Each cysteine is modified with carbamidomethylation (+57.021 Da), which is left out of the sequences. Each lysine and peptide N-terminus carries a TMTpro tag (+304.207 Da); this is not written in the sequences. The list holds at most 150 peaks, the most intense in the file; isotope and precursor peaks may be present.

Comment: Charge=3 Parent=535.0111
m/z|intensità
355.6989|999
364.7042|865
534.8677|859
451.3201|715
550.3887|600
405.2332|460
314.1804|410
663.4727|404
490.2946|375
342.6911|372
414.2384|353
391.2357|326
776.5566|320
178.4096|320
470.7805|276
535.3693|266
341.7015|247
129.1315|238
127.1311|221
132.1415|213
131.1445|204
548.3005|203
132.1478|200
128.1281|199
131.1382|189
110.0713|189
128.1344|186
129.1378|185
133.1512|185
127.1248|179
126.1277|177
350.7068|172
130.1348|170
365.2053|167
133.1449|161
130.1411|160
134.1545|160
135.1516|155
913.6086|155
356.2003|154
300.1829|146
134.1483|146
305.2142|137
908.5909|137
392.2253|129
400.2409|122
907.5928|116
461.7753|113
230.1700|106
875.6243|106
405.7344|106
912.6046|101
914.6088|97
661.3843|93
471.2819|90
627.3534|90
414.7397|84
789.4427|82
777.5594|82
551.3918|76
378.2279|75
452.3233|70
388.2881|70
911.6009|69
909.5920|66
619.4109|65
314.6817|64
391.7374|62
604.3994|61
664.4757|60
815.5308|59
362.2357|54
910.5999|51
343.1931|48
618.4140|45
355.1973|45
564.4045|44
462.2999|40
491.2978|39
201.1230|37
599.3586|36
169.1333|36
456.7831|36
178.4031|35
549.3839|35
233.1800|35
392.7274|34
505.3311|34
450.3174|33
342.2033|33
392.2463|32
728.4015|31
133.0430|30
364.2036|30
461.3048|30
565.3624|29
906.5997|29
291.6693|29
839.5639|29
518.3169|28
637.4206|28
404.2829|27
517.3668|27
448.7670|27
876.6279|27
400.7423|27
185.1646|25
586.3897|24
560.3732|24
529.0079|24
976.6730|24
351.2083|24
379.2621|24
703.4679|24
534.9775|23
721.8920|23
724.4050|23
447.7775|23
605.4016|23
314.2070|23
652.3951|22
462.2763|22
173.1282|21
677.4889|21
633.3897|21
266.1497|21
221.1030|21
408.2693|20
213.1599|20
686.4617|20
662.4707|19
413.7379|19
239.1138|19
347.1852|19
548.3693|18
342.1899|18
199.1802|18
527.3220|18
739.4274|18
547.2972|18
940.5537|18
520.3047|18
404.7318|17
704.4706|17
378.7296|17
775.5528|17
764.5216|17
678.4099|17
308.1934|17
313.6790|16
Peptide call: GQHTVLLVK 0.99
Modifications: only the fixed ones; Error: +0.0 ppm; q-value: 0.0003; Taxon: Homo sapiens; Neutral mass: 1602.011 Da; Order not fixed by the main ion series: none
Fragment ions: H immonium (110.0713); tag reporter (126.1277); tag reporter (127.1248); tag reporter (127.1311); tag reporter (128.1281); tag reporter (128.1344); tag reporter (129.1315); tag reporter (129.1378); tag reporter (130.1348); tag reporter (130.1411); tag reporter (131.1382); tag reporter (131.1445); tag reporter (132.1415); tag reporter (132.1478); tag reporter (133.1449); tag reporter (133.1512); tag reporter (134.1483); tag reporter (134.1545); tag reporter (135.1516); TV-CO internal (173.1282); VL-CO internal (185.1646); TV internal (201.1230); VL internal (213.1599); HT-H2O internal (221.1030); HT internal (239.1138); intact tag (305.2142); b3++ (314.1804); TVL internal (314.2070); b3++ iso1 (314.6817); b4-H2O++ (355.6989); b4-H2O++ iso1 (356.2003); b1+ (362.2357); b4++ (364.7042); b4++ iso1 (365.2053); b5-H2O++ (405.2332); b5-H2O++ iso1 (405.7344); b5++ (414.2384); b5++ iso1 (414.7397); y1+ (451.3201); y1+ iso1 (452.3233); b6-H2O++ (461.7753); b6-H2O++ iso1 (462.2763); a2+ (462.2999); b6++ (470.7805); b6++ iso1 (471.2819); b2+ (490.2946); b2+ iso1 (491.2978); b7-H2O++ (518.3169); b7++ (527.3220); prec-H2O+++ (529.0079); y7-H2O++ (548.3693); y2+ (550.3887); y2+ iso1 (551.3918); a3+ (599.3586); b3+ (627.3534); y3+ (663.4727); y3+ iso1 (664.4757); b4+ (728.4015); y4+ (776.5566); y4+ iso1 (777.5594); y5+ (875.6243); y5+ iso1 (876.6279); b6+ (940.5537); y6+ (976.6730)

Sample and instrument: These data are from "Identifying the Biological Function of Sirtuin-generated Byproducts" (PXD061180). Sampled organism(s): Homo sapiens. Sample details: strain: HCT116; material: cell lysate; extract: soluble fraction after 48-58 °C heat gradient; multiplexed treatments: water control, O-acetyl-ADP-ribose, ADP-ribose, nicotinamide, NAD, AMP (1 mM each). For digestion, trypsin was used. Spectra from Orbitrap Fusion Lumos, fragmentation method HCD.